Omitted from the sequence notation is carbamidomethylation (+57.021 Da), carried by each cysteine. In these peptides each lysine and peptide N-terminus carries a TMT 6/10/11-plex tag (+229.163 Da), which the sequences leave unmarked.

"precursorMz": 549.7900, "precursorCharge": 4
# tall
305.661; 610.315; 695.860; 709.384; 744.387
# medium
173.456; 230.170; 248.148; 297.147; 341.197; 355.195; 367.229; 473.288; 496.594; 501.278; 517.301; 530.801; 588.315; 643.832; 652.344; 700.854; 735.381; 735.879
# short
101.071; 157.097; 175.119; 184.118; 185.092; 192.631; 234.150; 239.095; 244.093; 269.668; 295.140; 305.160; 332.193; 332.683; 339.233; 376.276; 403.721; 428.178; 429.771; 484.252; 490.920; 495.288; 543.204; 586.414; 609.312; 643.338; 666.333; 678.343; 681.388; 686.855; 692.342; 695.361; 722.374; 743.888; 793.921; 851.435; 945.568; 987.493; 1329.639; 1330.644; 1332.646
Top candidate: HQDVPSQDDSKPTQR
Estimated confidence: 0.99
Mods: only the fixed ones | Error: -1.3 ppm | Share of listed intensity explained: 86% | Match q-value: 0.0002 | Protein match: L-aminoadipate-semialdehyde dehydrogenase-phosphopantetheinyl transferase (AASDHPPT, Q9NRN7) | Order not shown by the fragments: P12-Q14
Assigned peaks:
ion	m/z
Imm-Q	101.071
internal PS-28	157.097
y1	175.119
b1^2	184.118
internal PS	185.092
tag ion	230.170
internal QD	244.093
b2^2	248.148
b3-17^2	297.147
b3^2	305.661
a1	339.233
b4^2	355.195
b1	367.229
b5^2	403.721
internal PSQD	428.178
y5^2	429.771
y6^2	473.288
y4-17	484.252
b2	495.288
y11^3	496.594
y4	501.278
y7^2	530.801
internal PSQDD	543.204
y8^2	588.315
b3	610.315
y9-18^2	643.338
y9-17^2	643.832
y9^2	652.344
a4	681.388
y10-18^2	686.855
y10^2	695.860
b4	709.384
y11-18^2	735.381
y11-17^2	735.879
y11^2	744.387
y12^2	793.921
y13^2	851.435
y6	945.568

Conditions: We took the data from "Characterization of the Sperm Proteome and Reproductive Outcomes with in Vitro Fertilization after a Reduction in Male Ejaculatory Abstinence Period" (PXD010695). Derived from Homo sapiens. Conditions of this sample: material: sperm from semen; clinical group: normal. Enzymatic digestion was performed using trypsin. Acquisition: HCD on Orbitrap Fusion.